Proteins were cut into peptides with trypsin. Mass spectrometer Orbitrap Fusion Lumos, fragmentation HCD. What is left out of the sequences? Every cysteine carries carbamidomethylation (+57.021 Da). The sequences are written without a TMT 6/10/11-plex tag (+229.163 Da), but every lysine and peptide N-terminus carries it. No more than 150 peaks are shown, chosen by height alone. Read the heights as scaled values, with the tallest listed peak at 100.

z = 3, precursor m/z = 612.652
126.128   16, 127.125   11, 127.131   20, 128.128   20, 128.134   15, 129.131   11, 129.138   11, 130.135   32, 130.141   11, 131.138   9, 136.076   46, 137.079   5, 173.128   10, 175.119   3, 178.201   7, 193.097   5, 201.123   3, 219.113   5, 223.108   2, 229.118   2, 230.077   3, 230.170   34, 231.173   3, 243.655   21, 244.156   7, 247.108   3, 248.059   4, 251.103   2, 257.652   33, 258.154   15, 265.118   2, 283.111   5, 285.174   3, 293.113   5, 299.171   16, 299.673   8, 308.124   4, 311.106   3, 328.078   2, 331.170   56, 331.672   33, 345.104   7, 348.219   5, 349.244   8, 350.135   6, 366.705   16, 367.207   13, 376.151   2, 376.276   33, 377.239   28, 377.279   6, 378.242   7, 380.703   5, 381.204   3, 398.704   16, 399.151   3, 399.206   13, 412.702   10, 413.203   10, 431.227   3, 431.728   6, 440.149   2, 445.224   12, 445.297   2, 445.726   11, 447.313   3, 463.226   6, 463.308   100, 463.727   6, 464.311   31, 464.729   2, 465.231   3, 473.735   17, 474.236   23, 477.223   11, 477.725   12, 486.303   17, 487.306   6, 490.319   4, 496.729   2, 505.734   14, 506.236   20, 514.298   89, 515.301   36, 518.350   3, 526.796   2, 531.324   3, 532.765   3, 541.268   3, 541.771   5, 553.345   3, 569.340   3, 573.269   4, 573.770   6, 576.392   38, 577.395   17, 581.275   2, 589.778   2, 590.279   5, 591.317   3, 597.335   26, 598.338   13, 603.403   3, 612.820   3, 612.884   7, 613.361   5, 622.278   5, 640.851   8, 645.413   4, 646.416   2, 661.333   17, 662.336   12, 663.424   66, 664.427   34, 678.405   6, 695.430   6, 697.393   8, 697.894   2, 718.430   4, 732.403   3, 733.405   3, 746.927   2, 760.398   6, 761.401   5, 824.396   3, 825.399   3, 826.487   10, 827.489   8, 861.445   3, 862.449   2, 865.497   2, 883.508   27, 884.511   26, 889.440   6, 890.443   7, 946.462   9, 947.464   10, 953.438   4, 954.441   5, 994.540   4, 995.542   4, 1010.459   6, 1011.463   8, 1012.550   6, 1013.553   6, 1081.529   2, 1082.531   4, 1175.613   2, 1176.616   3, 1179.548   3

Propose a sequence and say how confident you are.
FHM[+15.9949]YEGYSLSK [0.99]

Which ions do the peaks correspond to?
y1: 376.276
y2: 463.308
y3: 576.392
y4: 663.424
y5: 826.487
y6: 883.508
y7: 1012.550
y8: 1175.613
b1: 377.239
b2: 514.298
b2 2+: 257.652
b3: 661.333
b3 2+: 331.170
b4: 824.396
b4 2+: 412.702
b5: 953.438
b5 2+: 477.223
b6: 1010.459
b6 2+: 505.734
y2-H2O: 445.297
y4-H2O: 645.413
y6-H2O: 865.497
y7-H2O: 994.540
b3-CH4SO: 597.335
b4-CH4SO: 760.398
b5-CH4SO: 889.440
b6-CH4SO: 946.462
b6-H2O 2+: 496.729
a1: 349.244
a2: 486.303
prec-CH4SO 3+: 591.317
internal-SL-CO: 173.128
internal-SL: 201.123
internal-YS-CO: 223.108
internal-YS: 251.103
internal-YE-CO: 265.118
internal-M[+15.9949]Y-CO: 283.111
internal-YE: 293.113
internal-GYS: 308.124
internal-M[+15.9949]Y: 311.106
internal-YEG: 350.135
internal-M[+15.9949]YE: 440.149
imm Y: 136.076
cleaved tag: 230.170
reporter ion: 126.128
reporter ion: 127.125
reporter ion: 127.131
reporter ion: 128.128
reporter ion: 128.134
reporter ion: 129.131
reporter ion: 129.138
reporter ion: 130.135
reporter ion: 130.141
reporter ion: 131.138
imm Y isotope: 137.079
cleaved tag isotope: 231.173
b2 2+ isotope: 258.154
b3 2+ isotope: 331.672
y1 isotope: 377.279
b1 isotope: 378.242
b4 2+ isotope: 413.203
y2 isotope: 464.311
b5 2+ isotope: 477.725
a2 isotope: 487.306
b2 isotope: 515.301
y3 isotope: 577.395
b3-CH4SO isotope: 598.338
y4-H2O isotope: 646.416
b3 isotope: 662.336
y4 isotope: 664.427
b4-CH4SO isotope: 761.401
b4 isotope: 825.399
y5 isotope: 827.489
y6 isotope: 884.511
b6-CH4SO isotope: 947.464
y7-H2O isotope: 995.542
y7 isotope: 1013.553

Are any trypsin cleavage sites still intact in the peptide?
No missed cleavages.

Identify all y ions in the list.
y1, y2, y3, y4, y5, y6, y7 and y8.

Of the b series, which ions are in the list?
b1, b2, b3, b4, b5 and b6.